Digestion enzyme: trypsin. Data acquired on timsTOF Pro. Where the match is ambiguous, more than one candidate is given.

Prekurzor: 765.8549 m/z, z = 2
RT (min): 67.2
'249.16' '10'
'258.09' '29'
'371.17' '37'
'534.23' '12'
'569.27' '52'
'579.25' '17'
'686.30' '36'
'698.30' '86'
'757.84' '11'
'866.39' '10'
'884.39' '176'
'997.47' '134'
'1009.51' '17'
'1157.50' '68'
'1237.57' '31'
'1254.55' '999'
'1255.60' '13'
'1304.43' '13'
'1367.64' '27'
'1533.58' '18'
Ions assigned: 569.27 y5, 698.30 y6 +E, 884.39 y7 +W, 997.47 y8 +I, 1157.50 y9 +C[Carbamidomethyl], 579.25 y9^2, 1254.55 y10 +P, 1367.64 y11 +I, 534.23 b4, 249.16 a2, 258.09 int(PC[Carbamidomethyl]), 371.17 int(IPC[Carbamidomethyl]), 686.30 int(PC[Carbamidomethyl]IWE)
Interpretation: YIPC[Carbamidomethyl]IWEGYSSR
Confidence in the match: very high
Modified residues: carbamidomethylation on C4
Chemical formula: C70H99N17O20S
Theoretical neutral mass: 1529.6973 Da
Precursor error: -1.3 ppm
Bonds covered: 7 of 11
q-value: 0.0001